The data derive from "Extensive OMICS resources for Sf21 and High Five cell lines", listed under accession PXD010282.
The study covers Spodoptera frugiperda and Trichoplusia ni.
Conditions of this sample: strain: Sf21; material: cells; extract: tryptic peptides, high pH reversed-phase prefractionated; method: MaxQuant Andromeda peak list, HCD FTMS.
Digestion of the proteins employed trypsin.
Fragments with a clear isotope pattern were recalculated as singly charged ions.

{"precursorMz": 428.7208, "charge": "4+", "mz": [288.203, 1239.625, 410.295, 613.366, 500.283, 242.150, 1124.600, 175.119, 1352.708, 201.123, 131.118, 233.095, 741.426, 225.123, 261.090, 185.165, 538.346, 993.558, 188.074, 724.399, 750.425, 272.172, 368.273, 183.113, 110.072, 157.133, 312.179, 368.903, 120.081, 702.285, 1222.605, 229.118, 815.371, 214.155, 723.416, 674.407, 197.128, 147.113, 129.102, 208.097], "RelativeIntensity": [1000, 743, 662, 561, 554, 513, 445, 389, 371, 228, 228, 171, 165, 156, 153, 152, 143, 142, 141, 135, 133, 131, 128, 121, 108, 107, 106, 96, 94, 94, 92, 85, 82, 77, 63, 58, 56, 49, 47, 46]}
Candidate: MEVIDMSRPDLLHR 99%
PTMs: none | Molecular formula: C72H122N22O22S2 | Calculated mass: 1710.8545 Da | Share of listed intensity explained: 34% | Backbone bonds with an ion: 9 of 13
Peak annotations: y1 175.119, y2 312.179, y4 538.346, y6 750.425, y8 993.558, y9 1124.600, y10 1239.625, y11 1352.708, b2 261.090, y10-NH3 1222.605, a2 233.095, imm. H 110.072